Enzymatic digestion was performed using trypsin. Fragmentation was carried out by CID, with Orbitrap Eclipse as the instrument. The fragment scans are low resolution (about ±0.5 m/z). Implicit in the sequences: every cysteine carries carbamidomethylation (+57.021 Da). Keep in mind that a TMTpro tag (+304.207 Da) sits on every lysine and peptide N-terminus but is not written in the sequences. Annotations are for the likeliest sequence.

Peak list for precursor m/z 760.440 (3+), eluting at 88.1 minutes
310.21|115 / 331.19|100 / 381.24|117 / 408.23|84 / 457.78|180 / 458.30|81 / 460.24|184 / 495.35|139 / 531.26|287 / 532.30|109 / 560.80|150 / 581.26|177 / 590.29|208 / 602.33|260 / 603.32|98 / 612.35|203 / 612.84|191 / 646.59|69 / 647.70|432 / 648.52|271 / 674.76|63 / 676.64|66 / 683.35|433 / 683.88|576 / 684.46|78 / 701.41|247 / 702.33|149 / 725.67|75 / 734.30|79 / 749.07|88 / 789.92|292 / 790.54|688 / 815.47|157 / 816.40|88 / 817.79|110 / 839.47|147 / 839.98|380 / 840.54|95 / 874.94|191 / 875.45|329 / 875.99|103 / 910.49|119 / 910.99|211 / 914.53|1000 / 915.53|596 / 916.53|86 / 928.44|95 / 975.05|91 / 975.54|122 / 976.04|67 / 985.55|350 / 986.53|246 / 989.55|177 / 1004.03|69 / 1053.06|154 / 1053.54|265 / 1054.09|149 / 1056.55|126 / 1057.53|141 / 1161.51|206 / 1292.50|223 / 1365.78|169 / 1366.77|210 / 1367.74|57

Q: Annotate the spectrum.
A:
y(3) 331.19
b(5)^2 or y(8)^2 408.23
y(4) 460.24
y(5) 531.26
y(5) M+1 532.30
b(3) 590.29
y(6) 602.33
y(6) M+1 603.32
b(10)^2 647.70
b(11)^2 676.64
y(14)^2 683.88
y(7) 701.41
b(13)^2 789.92
b(5) 815.47
b(5) M+1 816.40
b(14)^2 839.98
b(15)^2 875.45
b(16)^2 910.99
b(6) 914.53
b(6) M+1 915.53
y(9) 928.44
b(17)^2 975.54
y(10) 985.55
y(10) M+1 986.53
b(18)^2 1004.03
b(19)^2 1053.06
y(11) 1056.55
y(14) 1365.78

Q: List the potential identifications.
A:
- GLDPQVPIVAGNIVAAEGVR (confident, 99%)